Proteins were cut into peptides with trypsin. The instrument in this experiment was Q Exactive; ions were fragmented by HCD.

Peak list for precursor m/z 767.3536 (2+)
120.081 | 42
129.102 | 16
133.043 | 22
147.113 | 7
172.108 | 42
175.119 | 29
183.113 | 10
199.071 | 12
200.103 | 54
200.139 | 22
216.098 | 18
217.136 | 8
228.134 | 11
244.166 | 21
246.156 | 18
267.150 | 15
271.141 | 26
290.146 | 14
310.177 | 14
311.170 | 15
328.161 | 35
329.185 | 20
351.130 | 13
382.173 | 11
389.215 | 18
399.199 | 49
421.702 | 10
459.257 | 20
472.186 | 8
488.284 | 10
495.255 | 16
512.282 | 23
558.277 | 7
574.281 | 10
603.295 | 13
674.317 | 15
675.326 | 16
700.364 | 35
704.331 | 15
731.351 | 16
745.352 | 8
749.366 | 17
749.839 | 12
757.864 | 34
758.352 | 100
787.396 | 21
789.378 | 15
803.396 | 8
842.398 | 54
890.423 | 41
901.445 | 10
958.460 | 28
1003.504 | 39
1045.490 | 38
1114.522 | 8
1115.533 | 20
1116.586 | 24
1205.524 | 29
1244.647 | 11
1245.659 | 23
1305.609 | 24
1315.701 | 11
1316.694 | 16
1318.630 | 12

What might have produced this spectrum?
QSLC[Carbamidomethyl]SGNSPDVVDR, 0.99

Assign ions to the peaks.
175.119: y1
290.146: y2
389.215: y3
488.284: y4
700.364: y6
787.396: y7
901.445: y8
958.460: y9
1045.490: y10
1205.524: y11
216.098: b2
329.185: b3
199.071: b2-17
311.170: b3-18
472.186: b4-17
758.352: parent-18^2+
133.043: imm(C(cam))